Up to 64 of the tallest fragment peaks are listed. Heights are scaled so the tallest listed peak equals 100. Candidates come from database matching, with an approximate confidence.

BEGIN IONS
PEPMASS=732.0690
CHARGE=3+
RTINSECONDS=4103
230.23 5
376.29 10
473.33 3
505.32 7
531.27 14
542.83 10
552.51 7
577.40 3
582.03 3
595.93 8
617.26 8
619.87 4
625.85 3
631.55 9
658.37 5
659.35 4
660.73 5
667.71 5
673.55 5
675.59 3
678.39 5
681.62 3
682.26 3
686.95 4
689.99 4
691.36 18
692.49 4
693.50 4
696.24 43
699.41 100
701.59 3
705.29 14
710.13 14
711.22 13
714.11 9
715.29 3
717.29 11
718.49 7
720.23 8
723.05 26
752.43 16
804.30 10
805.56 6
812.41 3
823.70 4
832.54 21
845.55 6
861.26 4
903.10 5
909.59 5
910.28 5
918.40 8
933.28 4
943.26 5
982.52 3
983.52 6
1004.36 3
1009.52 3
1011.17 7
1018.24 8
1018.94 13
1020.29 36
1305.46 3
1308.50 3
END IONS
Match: [TMT6plex]-EGDK[TMT6plex]SQSAEIWEK[TMT6plex] - 0.99
Elemental formula: C88[13C]12H159N20[15N]3O31
Calculated monoisotopic mass: 2193.1886 Da
Explained intensity: 30%
Bonds covered: 9 of 12
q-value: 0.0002
Taxon: Homo sapiens
Precursor neutral mass: 2193.185 Da
Order taken from the database: G2-D3, K4-Q6
Peak labels: {"b9++": 696.24, "y10++": 832.54, "y3": 691.36, "b10++": 752.43, "b3": 531.27, "y4": 804.30, "y1": 376.29, "b8++": 631.55, "y12++": 918.40, "b7++": 595.93, "y2": 505.32, "b6++": 552.51, "b11++": 845.55, "y3 iso1": 692.49}

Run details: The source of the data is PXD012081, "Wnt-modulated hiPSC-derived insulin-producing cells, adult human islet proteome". Organism of origin: Homo sapiens. Experimental condition: run type: fraction series; material: hiPSC-derived pancreatic endocrine cells and adult pancreatic islets (mixed in TMT pool); extract: basic pH reversed-phase peptide fraction. The sample was digested using trypsin. Instrument used: Orbitrap Fusion. Fragmentation used: CID. Fragment m/z values are accurate only to about 0.5.